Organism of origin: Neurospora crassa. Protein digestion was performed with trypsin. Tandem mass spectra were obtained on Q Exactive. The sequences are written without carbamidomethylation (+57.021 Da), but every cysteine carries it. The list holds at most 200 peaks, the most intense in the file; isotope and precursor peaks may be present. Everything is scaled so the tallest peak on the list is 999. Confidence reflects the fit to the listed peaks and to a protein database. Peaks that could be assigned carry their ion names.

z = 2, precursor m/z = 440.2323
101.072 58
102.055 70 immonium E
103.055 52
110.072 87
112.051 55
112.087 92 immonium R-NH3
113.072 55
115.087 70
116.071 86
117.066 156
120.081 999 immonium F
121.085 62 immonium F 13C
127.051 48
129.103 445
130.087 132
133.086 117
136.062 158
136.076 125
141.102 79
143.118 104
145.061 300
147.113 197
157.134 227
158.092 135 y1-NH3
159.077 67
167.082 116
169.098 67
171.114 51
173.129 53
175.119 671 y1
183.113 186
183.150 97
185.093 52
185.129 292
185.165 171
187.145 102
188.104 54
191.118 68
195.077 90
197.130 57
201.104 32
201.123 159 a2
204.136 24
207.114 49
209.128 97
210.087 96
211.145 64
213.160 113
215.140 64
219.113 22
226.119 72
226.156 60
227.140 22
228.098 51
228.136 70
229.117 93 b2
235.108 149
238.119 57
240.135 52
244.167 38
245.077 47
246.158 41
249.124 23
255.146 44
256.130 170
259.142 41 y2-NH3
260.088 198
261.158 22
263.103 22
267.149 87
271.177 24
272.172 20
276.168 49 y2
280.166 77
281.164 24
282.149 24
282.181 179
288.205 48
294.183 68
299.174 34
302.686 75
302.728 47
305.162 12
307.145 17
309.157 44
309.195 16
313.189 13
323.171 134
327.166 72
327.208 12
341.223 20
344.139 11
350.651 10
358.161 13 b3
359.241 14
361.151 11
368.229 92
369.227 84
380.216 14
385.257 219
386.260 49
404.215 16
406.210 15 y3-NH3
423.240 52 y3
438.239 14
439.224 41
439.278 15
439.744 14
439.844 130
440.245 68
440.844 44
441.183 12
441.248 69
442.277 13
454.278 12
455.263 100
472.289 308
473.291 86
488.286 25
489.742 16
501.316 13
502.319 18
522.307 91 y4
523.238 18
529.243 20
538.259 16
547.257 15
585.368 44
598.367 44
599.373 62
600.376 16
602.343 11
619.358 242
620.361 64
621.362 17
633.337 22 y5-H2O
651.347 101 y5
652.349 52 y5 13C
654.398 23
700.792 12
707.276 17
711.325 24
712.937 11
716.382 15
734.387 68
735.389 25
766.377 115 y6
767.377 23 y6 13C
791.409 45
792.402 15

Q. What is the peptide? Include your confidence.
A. LDEVFTR
Confidence: 99%
Alternatives: none close

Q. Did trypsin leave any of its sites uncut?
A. Missed cleavages: none.

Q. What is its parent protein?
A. Small ribosomal subunit protein mS26 (pet123, Q7SHR9), residues 174 to 180.

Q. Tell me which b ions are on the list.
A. b2 and b3.

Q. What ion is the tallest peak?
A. The ion at m/z 120.081 is immonium F, corresponding to the immonium ion of phenylalanine.